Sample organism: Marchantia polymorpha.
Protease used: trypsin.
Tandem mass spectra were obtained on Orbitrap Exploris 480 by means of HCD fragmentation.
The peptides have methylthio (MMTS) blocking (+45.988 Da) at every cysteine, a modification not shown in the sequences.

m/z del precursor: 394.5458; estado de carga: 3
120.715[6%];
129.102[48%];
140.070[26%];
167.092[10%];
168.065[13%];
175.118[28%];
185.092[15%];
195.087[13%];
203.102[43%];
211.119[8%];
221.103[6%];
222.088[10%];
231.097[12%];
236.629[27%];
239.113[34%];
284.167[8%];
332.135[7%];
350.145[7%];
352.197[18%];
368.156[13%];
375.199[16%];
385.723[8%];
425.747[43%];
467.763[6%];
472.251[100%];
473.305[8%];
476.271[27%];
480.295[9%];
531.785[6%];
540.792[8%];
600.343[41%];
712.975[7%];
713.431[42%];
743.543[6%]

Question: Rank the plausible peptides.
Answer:
1) TETHLKPAER, 99%

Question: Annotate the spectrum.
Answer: 175.118 y1 +R, 375.199 y3 +AE, 472.251 y4 +P, 236.629 y4²⁺, 600.343 y5 +K, 713.431 y6 +L, 425.747 y7²⁺ +H, 284.167 y7³⁺, 476.271 y8²⁺ +T, 540.792 y9²⁺ +E, 231.097 b2 +TE, 531.785 y9-H2O²⁺, 203.102 a2, 211.119 int. TH-CO, 221.103 int. TH-H2O, 239.113 int. TH, 350.145 int. ETH-H2O, 352.197 int. THL, 368.156 int. ETH, 480.295 int. THLK